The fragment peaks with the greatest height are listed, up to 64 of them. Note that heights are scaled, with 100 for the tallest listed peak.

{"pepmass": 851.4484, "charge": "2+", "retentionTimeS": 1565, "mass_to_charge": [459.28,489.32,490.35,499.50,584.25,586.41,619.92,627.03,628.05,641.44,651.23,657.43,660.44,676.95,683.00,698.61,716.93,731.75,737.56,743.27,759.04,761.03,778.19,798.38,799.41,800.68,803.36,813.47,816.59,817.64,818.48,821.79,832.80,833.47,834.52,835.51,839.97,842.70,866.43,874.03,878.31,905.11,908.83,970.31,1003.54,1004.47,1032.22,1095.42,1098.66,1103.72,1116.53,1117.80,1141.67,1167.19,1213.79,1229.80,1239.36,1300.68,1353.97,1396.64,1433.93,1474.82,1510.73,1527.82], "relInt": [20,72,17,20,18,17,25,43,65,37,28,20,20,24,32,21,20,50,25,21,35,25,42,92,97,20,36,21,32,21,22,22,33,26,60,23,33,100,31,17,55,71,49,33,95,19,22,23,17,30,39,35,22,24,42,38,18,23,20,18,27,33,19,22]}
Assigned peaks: 489.32 -> y4; 866.43 -> y7; 1003.54 -> y8; 1116.53 -> y9; 1229.80 -> y10; 1300.68 -> y11; 651.23 -> y11^2; 586.41 -> b6; 1098.66 -> b10; 1213.79 -> b11; 698.61 -> y12-H2O^2; 818.48 -> b8-H2O; 1510.73 -> b14-NH3 or y13-NH3; 1527.82 -> y13 or b14; 842.70 -> prec-H2O^2; 490.35 -> y4 iso1; 1004.47 -> y8 iso1
Peptide call: SSNIALIHYVDGEKR
Posterior probability: 99%
Modifications: none
Elemental formula: C74H120N22O24
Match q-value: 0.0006
From protein: Large ribosomal subunit protein uL2 (rplB, A0AAC9W2M6)
Location: 88-102
Species: Eubacterium limosum
Order not fixed by the main ion series: S1-I4, Y9-V10, G12-R15

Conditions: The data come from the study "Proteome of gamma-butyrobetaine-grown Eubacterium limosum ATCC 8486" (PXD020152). The sample analysed here came from Eubacterium limosum. Proteome of Eubacterium limosum grown on gamma-butyrobetaine to identify enzymes for its demethylation. Four biological replicate cultures were analyzed; comparison to lactate-grown cells comes from earlier datasets. Recorded for this sample: strain: ATCC 8486; genome: CP019962.1; material: cells; treatment: gamma-butyrobetaine as growth substrate; dose: 50 mM; medium: defined anaerobic low salt medium. Digestion: trypsin. Instrument: Orbitrap Fusion. MS2 resolution: low (0.5 m/z tolerance).